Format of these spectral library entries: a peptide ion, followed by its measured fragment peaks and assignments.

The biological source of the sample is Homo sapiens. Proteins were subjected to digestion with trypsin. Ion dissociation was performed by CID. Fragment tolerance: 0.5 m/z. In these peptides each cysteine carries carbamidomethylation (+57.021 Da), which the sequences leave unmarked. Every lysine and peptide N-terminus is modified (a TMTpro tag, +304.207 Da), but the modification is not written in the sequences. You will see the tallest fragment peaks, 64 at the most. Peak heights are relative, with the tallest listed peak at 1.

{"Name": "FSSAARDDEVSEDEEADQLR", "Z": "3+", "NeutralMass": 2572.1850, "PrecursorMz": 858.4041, "msms": [[416.33, 0.61, "y3"], [451.36, 0.38], [452.35, 0.16], [538.37, 0.35], [577.80, 0.59, "b8++"], [578.27, 0.20], [602.29, 0.25, "y5"], [642.32, 0.28, "b9++"], [642.90, 0.19], [666.42, 0.33], [667.44, 0.32], [668.38, 0.15], [691.87, 0.15, "b10++"], [699.49, 0.67], [726.36, 0.13, "b11-H2O++"], [731.41, 0.17, "y6"], [776.40, 0.23], [778.53, 0.48], [782.45, 0.17], [798.44, 0.21], [799.93, 0.22, "b12++"], [815.46, 0.20], [822.65, 0.14], [825.43, 0.15, "y14++"], [829.55, 0.24], [833.94, 0.32], [834.43, 0.30], [836.52, 0.22], [837.52, 0.13], [840.51, 1.00], [841.45, 0.36], [842.42, 0.20], [849.48, 0.24], [849.95, 0.17], [889.58, 0.24], [898.41, 0.21], [921.96, 0.20, "b14++"], [932.61, 0.27], [975.49, 0.22, "y8"], [986.47, 0.22, "b15++"], [986.97, 0.18], [1011.33, 0.19], [1048.61, 0.22], [1061.48, 0.16, "y19++"], [1070.03, 0.29], [1070.52, 0.24, "b17-H2O++"], [1079.50, 0.70, "b17++"], [1080.05, 0.71], [1191.50, 0.22, "y10"], [1200.07, 0.13, "b19++"], [1200.58, 0.14], [1201.07, 0.22], [1206.57, 0.22], [1207.06, 0.32], [1207.55, 0.37], [1208.05, 0.23], [1208.54, 0.38], [1209.04, 0.59], [1209.57, 0.68], [1210.05, 0.69], [1210.56, 0.31], [1211.06, 0.14], [1419.63, 0.33, "y12"], [1420.65, 0.14, "y12 isotope"]]}
Confidence: 0.99

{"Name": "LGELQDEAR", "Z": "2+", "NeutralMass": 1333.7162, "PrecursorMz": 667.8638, "msms": [[246.16, 0.28, "y2"], [305.10, 0.09], [333.17, 0.09], [334.23, 0.08], [340.08, 0.08], [348.26, 0.11], [375.11, 0.52, "y3"], [376.17, 0.11, "y3 isotope"], [390.23, 0.07, "a1"], [418.29, 0.21, "b1"], [419.19, 0.07, "b1 isotope"], [429.10, 0.07], [430.08, 0.11], [451.28, 0.13], [471.20, 0.13], [472.26, 0.41], [473.15, 0.11], [474.26, 0.14], [475.27, 0.22, "b2"], [476.21, 0.13], [477.28, 0.06], [500.24, 0.07], [504.24, 0.10], [548.22, 0.07], [560.26, 0.14], [561.21, 0.11], [576.25, 0.06, "a3"], [577.45, 0.09], [579.30, 0.10], [604.33, 0.36, "b3"], [638.26, 0.06], [649.43, 0.15], [650.42, 0.72], [651.45, 0.19], [655.70, 0.08], [658.81, 0.24, "p-H2O++"], [659.28, 0.22], [713.57, 0.07], [717.38, 0.15, "b4"], [731.31, 0.27, "y6"], [732.32, 0.06, "y6 isotope"], [793.80, 0.11], [845.42, 0.22, "b5"], [917.41, 0.53, "y8"], [918.42, 0.15, "y8 isotope"], [960.57, 0.78, "b6"], [961.61, 0.20, "b6 isotope"], [1059.53, 0.07], [1089.59, 0.60, "b7"], [1090.58, 0.08, "b7 isotope"], [1105.54, 0.21], [1160.65, 0.23, "b8"], [1161.73, 0.08, "b8 isotope"], [1162.56, 0.08], [1173.64, 0.17], [1174.55, 0.47], [1174.95, 0.06], [1175.56, 0.27], [1176.52, 0.20], [1177.57, 0.30], [1178.53, 0.48], [1179.61, 1.00], [1180.59, 0.64], [1181.58, 0.06]]}
Confidence: 0.99